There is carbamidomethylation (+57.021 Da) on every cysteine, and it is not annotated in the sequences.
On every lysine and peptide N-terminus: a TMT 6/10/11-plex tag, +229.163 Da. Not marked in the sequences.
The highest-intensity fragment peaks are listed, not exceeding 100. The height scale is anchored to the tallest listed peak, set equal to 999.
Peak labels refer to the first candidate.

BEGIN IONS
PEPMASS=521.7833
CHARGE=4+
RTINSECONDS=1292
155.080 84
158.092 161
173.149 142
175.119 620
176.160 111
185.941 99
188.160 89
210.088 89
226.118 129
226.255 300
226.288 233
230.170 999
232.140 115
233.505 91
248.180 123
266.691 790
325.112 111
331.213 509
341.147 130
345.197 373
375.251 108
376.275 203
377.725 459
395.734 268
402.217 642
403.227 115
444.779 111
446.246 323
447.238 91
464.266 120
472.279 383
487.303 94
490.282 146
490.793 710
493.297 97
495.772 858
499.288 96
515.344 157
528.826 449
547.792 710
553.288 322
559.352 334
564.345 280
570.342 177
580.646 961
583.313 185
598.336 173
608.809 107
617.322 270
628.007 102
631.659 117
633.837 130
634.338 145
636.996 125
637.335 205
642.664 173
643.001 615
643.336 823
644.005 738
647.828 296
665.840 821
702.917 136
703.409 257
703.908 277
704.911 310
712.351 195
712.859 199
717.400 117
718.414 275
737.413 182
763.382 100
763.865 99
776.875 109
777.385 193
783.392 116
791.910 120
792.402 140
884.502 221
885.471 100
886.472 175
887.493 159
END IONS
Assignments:
y1	175.12
y2++	266.69
y3++	331.21
y4++	395.73
y6++	495.77
y7++	553.29
y8++	617.32
y9++	665.84
y13+++	580.65
b1	345.20
b2	402.22
b4	598.34
b5++	377.73
b7++	490.28
b8++	547.79
b9++	583.31
b10++	647.83
b11++	712.35
b12++	776.88
b13+++	637.34
y1-NH3	158.09
y2-NH3	515.34
y8-NH3++	608.81
b5-NH3	737.41
a4	570.34
int GP	155.08
int PQ	226.12
int PQN(+0.98)	341.15
int EK	487.30
intact tag	230.17
b11++ iso1	712.86
Putative peptide: DGPVRPQN(+0.98)AEEEKR
Estimated confidence: 0.99
Mods: deamidation on N8
Monoisotopic mass: 2083.1064 Da
Mass error: -1.1 ppm
Bonds covered: 12 of 13
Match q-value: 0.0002
Organism: Homo sapiens

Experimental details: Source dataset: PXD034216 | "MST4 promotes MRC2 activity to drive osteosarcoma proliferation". The origin of the sample is Homo sapiens. Cell pellets lysed in SDT buffer, FASP trypsin digestion, TMT 6-plex labelling, high-pH reverse-phase fractionation, nanoLC C18 separation, Orbitrap data-dependent top10 HCD acquisition in positive mode. Sample details: strain: SaOS-2; material: osteosarcoma cells; tmt mix: MST4 overexpression and empty vector control, three replicates each. Enzyme used for proteolysis: trypsin. MS/MS on Orbitrap Fusion, fragmentation by HCD.